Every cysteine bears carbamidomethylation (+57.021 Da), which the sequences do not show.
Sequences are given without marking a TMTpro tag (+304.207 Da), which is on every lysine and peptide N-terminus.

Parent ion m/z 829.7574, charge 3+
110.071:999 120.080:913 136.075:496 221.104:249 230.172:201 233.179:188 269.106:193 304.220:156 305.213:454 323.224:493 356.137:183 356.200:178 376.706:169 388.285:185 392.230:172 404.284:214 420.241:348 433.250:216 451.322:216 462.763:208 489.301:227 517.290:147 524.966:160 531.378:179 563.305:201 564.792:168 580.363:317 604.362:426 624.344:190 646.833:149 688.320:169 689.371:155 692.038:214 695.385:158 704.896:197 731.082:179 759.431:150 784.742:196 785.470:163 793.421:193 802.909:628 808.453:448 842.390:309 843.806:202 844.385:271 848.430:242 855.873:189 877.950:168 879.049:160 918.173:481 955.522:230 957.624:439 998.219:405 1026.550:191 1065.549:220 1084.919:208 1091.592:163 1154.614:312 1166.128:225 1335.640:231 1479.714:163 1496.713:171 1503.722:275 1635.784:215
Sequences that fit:
* LADFGFAQHMSPWDEK (confidence 99%)
Elemental formula: C102[13C]14H169N23[15N]4O31S; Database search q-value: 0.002; Source protein: Serine/threonine-protein kinase ULK3 (ULK3, Q6PHR2); Precursor neutral mass: 2486.250 Da
Fragment ions:
110.071,immonium H
120.080,immonium F
305.213,intact tag
356.137,internal HMS
451.322,y1
580.363,y2
604.362,b3
695.385,y3
808.453,b5
955.522,b6
1026.550,b7
1065.549,y6
1154.614,b8

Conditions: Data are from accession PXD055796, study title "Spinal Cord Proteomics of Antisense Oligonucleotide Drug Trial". The sample material stems from Homo sapiens. Enzyme: trypsin. Acquisition details: instrument Orbitrap Astral, fragmentation HCD.